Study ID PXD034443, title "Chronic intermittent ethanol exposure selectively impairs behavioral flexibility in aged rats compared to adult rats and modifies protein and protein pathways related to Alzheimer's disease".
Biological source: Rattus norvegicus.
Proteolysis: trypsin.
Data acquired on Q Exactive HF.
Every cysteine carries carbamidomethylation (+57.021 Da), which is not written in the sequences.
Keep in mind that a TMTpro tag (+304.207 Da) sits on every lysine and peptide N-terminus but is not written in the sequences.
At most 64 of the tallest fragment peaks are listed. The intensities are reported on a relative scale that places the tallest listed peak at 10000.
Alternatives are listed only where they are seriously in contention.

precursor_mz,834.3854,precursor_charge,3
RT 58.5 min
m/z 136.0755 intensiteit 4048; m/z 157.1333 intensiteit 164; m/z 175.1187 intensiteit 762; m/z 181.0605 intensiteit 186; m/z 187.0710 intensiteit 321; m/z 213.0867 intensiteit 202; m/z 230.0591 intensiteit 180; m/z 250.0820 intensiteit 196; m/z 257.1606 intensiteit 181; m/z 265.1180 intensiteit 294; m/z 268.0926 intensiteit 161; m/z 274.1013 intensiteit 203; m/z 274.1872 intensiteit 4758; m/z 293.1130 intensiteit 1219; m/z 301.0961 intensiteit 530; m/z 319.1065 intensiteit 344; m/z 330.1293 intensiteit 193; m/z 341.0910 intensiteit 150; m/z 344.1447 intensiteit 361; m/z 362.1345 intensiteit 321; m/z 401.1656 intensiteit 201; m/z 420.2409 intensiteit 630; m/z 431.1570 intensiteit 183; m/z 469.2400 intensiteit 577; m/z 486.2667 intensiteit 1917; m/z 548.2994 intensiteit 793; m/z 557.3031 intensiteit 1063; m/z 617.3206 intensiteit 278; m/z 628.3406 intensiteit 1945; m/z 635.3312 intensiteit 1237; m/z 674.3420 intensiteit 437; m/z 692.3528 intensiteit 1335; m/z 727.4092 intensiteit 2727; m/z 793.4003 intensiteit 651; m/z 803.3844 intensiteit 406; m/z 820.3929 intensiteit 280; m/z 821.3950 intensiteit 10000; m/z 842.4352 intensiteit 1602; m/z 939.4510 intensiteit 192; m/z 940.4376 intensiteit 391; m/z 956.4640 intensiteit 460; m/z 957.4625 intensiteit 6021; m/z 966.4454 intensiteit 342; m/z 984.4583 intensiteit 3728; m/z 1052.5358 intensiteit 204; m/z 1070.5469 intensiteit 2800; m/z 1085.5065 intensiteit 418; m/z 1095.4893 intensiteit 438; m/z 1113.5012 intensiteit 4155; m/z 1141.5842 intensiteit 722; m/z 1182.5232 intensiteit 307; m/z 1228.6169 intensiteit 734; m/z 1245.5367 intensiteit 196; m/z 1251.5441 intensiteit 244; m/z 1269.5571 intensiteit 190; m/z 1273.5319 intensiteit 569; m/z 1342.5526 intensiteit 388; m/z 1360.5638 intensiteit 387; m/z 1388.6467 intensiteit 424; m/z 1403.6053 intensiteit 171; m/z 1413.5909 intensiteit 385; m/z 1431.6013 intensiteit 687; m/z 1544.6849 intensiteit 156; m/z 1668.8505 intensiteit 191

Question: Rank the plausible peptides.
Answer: DQSGEYECSALN(deam)DVAAPDVR [99%]

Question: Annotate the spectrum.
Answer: 821.3950 b5, 957.4625 y9, 274.1872 y2, 1113.5012 b7, 136.0755 imm(Y), 984.4583 b6, 1070.5469 y10, 727.4092 y7, 628.3406 y6, 486.2667 y4, 842.4352 y8, 692.3528 b4, 635.3312 b3, 293.1130 int. EY, 557.3031 y5, 548.2994 b2, 175.1187 y1, 1228.6169 y12, 1141.5842 y11, 1431.6013 b10, 793.4003 a5, 420.2409 b1, 469.2400 y4-NH3, 1273.5319 b8, 301.0961 int. CSA-H2O, 956.4640 a6, 1095.4893 b7-H2O, 674.3420 b4-H2O, 1388.6467 y13, 1085.5065 a7, 803.3844 b5-H2O, 940.4376 y9-NH3, 1342.5526 b9-H2O, 1360.5638 b9, 1413.5909 b10-H2O, 344.1447 int. LN(deam)D, 319.1065 int. CSA, 966.4454 b6-H2O, 187.0710 int. GE, 265.1180 int. EY-CO, 617.3206 b3-H2O, 1052.5358 y10-H2O, 274.1013 int. SGE, 213.0867 int. PD, 401.1656 int. N(deam)DVA, 1245.5367 a8, 330.1293 int. N(deam)DV, 939.4510 y9-H2O, 257.1606 y2-NH3, 1403.6053 a10, 1544.6849 b11

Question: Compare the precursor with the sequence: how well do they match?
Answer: Compared with the calculated m/z (834.3856), the error amounts to -0.2 ppm.

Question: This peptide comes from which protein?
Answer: Opioid-binding protein/cell adhesion molecule (Opcml, P32736), residues 195 to 214.

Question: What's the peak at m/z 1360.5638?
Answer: m/z 1360.5638 = b9; the first 9 residues (DQSGEYECS), charge 1+.

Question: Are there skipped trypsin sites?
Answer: Zero missed sites.